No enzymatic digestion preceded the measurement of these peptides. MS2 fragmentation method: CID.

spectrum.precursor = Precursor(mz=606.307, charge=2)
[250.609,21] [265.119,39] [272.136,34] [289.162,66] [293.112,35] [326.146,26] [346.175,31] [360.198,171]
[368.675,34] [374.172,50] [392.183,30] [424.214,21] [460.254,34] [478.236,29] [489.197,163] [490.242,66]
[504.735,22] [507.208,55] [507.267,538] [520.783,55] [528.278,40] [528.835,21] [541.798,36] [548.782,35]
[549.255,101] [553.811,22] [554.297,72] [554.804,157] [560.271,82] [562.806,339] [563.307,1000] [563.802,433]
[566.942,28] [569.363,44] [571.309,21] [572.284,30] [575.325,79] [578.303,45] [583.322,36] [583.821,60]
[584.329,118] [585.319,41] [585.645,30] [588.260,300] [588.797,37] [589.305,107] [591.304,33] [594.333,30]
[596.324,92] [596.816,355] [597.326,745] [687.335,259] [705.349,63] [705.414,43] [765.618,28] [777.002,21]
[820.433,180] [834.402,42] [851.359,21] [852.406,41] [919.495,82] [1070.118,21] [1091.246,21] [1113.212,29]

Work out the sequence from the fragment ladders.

Neutral precursor mass: 1210.599 Da, from m/z 606.307 at charge 2+.

y ladder, starting at 19.018 for water plus a proton, read from the C-terminus:
y2 289.162: +270.144 = possibly N + R
y3 360.198: +71.036 = A
y4 507.267: +147.069 = F
y6 705.414: +198.147 = tentatively V + V
y7 820.433: +115.019 = D
y8 919.495: +99.062 = V
MH+ - last y ion: 292.11 = possibly E + Y

b ladder, read from the N-terminal end, beginning with a proton (1.007):
b2 293.112: +292.105 = possibly E + Y
b3 392.183: +99.071 = V
b4 507.208: +115.025 = D
b6 705.349: +198.141 = tentatively V + V
b7 852.406: +147.057 = F
Step from the final b ion to the whole peptide (MH+ - H2O): 341.19 = a gap of unknown composition

From these steps alone: (292.105 Da)VD(198.141 Da)FA(270.144 Da).

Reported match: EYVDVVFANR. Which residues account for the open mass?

292.105 = EY (calculated 292.106)
198.141 = VV (calculated 198.137)
270.144 = NR (calculated 270.144)
The whole peptide comes to 1210.598 Da, against 1210.599 measured.

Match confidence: confident, 99%
Annotation: 265.119 (a2) | 272.136 (y2-NH3) | 289.162 (y2) | 293.112 (b2) | 360.198 (y3) | 374.172 (b3-H2O) | 392.183 (b3) | 460.254 (y8^2) | 489.197 (b4-H2O) | 490.242 (y4-NH3) | 507.208 (b4) | 507.267 (y4) | 588.260 (b5-H2O) | 589.305 (y5-NH3) | 687.335 (b6-H2O) | 705.349 (b6) | 705.414 (y6) | 820.433 (y7) | 834.402 (b7-H2O) | 852.406 (b7) | 919.495 (y8)